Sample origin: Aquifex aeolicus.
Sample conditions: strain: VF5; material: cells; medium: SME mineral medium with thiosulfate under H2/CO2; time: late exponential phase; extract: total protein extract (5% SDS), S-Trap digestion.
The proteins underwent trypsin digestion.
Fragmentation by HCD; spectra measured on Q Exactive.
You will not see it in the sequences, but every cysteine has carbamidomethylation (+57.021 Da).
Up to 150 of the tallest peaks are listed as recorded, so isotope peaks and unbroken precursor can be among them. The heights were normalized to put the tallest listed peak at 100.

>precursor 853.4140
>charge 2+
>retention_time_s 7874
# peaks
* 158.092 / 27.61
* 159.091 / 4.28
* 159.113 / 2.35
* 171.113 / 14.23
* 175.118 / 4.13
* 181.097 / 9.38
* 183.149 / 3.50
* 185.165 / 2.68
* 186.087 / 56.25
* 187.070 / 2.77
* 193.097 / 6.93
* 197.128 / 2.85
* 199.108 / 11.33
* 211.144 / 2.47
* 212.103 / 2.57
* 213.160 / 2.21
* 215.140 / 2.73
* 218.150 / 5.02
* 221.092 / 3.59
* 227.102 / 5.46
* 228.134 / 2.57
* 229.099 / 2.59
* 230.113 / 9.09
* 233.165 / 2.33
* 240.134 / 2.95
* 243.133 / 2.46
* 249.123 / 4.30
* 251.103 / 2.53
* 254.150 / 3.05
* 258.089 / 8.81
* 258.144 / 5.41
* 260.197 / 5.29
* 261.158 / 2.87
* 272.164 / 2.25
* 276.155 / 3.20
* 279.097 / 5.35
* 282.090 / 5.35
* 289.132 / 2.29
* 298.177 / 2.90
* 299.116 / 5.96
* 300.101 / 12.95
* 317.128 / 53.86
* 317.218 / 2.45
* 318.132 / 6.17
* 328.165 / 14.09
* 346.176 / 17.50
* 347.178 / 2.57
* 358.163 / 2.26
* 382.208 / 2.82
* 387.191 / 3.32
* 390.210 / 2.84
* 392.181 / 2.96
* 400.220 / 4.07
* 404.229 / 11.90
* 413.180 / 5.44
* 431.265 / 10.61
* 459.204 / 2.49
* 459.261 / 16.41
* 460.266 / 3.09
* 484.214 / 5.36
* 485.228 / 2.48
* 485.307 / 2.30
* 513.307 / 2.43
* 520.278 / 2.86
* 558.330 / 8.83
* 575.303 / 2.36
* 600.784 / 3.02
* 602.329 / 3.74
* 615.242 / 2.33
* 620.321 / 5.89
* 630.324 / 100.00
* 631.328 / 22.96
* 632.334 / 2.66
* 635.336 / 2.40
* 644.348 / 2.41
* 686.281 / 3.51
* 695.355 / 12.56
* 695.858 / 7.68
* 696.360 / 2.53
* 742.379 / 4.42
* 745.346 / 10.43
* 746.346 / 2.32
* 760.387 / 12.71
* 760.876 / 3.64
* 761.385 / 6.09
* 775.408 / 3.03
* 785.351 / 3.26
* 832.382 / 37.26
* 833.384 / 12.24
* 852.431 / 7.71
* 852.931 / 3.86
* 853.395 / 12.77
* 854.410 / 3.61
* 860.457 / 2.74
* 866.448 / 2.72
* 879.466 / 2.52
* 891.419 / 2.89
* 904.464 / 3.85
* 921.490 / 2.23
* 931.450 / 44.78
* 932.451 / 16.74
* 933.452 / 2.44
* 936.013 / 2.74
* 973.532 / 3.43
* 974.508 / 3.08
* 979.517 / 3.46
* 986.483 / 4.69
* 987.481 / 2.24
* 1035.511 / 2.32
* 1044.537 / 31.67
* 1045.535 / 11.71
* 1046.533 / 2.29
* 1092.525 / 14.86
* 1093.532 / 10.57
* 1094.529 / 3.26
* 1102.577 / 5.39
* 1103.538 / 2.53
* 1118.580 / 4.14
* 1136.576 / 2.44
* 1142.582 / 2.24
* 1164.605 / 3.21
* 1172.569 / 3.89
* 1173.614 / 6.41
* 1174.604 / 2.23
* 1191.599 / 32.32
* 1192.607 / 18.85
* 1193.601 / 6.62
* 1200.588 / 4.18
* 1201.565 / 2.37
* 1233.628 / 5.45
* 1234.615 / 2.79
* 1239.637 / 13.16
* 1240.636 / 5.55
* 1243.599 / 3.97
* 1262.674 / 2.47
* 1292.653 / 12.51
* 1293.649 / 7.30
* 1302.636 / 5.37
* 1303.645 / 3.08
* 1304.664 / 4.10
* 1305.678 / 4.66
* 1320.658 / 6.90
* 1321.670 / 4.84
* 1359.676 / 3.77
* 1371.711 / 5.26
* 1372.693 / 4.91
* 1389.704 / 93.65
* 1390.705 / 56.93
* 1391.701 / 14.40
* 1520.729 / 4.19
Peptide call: NAMPTFIVSDPEWAK (0.99)
Elemental formula: C78H116N18O23S
Calculated mass: 1704.8181 Da
Backbone bonds with an ion: 11 of 14
Protein match: Myo-inositol-1-phosphate synthase GAPDH-like domain-containing protein (aq_1763, O67641)
Neutral mass: 1704.813 Da
Residues the ladder does not order: N1-A2, P11-E12, A14-K15
Assigned peaks:
158.092 a2
159.091 Imm-W
171.113 internal PT-CO
181.097 internal PT-H2O
185.165 internal IV-CO
186.087 b2
199.108 internal PT
213.160 internal IV
218.150 y2
227.102 internal PE
229.099 internal MP
233.165 internal FI-CO
249.123 internal TF
261.158 internal FI
289.132 a3
299.116 b3-H2O
300.101 b3-NH3
317.128 b3
318.132 b3 iso1
328.165 internal PTF-H2O
346.176 internal PTF
347.178 internal PTF iso1
404.229 y3
413.180 internal PEW
459.261 internal PTFI
460.266 internal PTFI iso1
558.330 internal PTFIV
630.324 y5
631.328 y5 iso1
632.334 y5 iso2
695.355 y12(2+)
695.858 y12(2+) iso1
696.360 y12(2+) iso2
745.346 y6
746.346 y6 iso1
760.876 y13(2+)
761.385 y13(2+) iso1
832.382 y7
833.384 y7 iso1
931.450 y8
932.451 y8 iso1
933.452 y8 iso2
1044.537 y9
1045.535 y9 iso1
1046.533 y9 iso2
1191.599 y10
1192.607 y10 iso1
1193.601 y10 iso2
1292.653 y11
1293.649 y11 iso1
1389.704 y12
1390.705 y12 iso1
1391.701 y12 iso2